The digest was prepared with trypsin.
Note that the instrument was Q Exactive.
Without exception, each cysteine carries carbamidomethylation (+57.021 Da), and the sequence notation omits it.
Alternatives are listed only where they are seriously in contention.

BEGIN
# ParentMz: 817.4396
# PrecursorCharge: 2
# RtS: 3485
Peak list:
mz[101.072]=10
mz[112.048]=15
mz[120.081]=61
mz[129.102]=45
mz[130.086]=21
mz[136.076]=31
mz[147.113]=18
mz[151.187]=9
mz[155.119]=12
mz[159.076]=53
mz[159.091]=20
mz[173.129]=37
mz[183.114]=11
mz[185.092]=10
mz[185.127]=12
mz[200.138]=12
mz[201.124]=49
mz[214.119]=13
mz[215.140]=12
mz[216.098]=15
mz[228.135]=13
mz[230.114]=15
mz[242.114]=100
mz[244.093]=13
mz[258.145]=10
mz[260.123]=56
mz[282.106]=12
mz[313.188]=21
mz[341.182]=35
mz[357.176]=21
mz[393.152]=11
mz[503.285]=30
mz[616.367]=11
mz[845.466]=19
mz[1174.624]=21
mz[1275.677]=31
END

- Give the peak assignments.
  {"y1-H2O+": 129.102, "y1-NH3+": 130.086, "y1+": 147.113, "b2+": 159.076, "int. TV-CO": 173.129, "int. TV-H2O": 183.114, "int. AI": 185.127, "int. IN-CO": 200.138, "int. TV": 201.124, "int. NE-CO": 216.098, "int. IN": 228.135, "int. SAA": 230.114, "b3-H2O+": 242.114, "int. NE": 244.093, "int. GTV": 258.145, "b3+": 260.123, "b4-H2O+": 341.182, "int. INE": 357.176, "y4+": 503.285, "y5+": 616.367, "y8+": 845.466, "y11+": 1174.624, "y12+": 1275.677}

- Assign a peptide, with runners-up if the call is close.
  TGTVTTDISAAINELK
Assignment confidence: high, 99%
Alternative assignments: n/a

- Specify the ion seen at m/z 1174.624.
  Peak m/z 1174.624 -> y11+: the last 11 residues (TDISAAINELK), charge 1+.

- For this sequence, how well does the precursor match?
  That is an error of +4.7 ppm, since the calculated m/z is 817.4358.

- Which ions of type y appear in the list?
  y1, y4, y5, y8, y11 and y12.

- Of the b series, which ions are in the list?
  b2 and b3.